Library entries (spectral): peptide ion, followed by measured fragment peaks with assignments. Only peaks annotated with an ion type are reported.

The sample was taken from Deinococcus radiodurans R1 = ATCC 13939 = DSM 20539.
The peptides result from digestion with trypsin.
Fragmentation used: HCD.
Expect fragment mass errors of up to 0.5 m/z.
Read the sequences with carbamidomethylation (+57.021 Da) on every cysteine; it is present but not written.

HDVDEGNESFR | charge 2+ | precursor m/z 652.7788
- 120.17,35 = Imm-F
- 175.22,38 = y1
- 225.05,28 = a2
- 253.11,100 = b2
- 643.86,14 = prec-H2O^2
- 709.66,42 = y6
- 838.51,17 = y7
- 1052.59,44 = y9
- 1167.66,44 = y10
How sure: 0.99